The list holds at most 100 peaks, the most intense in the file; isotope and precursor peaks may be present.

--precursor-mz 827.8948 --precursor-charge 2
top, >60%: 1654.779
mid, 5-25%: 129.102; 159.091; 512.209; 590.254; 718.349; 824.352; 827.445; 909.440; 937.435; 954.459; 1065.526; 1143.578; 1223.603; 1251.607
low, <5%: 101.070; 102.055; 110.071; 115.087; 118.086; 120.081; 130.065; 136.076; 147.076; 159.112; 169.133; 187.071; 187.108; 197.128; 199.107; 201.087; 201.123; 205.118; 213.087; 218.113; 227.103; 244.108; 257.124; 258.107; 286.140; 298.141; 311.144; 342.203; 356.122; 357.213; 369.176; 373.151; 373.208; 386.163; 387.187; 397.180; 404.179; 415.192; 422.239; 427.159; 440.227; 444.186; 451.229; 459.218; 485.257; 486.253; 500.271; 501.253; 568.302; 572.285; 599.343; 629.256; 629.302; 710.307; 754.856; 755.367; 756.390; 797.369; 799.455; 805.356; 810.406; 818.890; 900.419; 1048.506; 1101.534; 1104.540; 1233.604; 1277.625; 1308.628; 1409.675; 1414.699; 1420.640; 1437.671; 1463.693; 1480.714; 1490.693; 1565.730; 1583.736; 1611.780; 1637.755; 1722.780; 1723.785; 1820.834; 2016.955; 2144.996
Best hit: (-17.03)-QERDPTNIKWGEAGA
Estimated probability: 0.99
Modified residues: cyclisation to pyroglutamate on the N-terminus | Molecular formula: C71H107N21O25 | Matched intensity: 66% | Bonds covered: 12 of 14 | Precursor neutral mass: 1653.775 Da
Assignments: Imm-Q (101.070); Imm-E (102.055); y2 (147.076); Imm-W (159.091); a2 (213.087); y3 (218.113); int. GEA (258.107); int. WGE (373.151); y5-H2O (386.163); b3 (397.180); y5 (404.179); int. WGEA (444.186); b4 (512.209); y6 (590.254); b6 (710.307); y7 (718.349); b13 2+ (754.856); parent-H2O 2+ (818.890); b7 (824.352); a8 (909.440); b8 (937.435); b9-NH3 (1048.506); b9 (1065.526); y11 (1143.578); b10-H2O (1233.604); b10 (1251.607); b11 (1308.628); a12 (1409.675); y13 (1414.699); b12-NH3 (1420.640); b12 (1437.671); b13-H2O (1490.693); b14 (1565.730); parent (1654.779)

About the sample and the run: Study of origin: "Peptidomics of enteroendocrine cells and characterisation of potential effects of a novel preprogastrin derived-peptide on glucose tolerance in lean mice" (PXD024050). organism=Mus musculus. The spectra come from peptides that were not subjected to protease digestion. Which instrument? Q Exactive.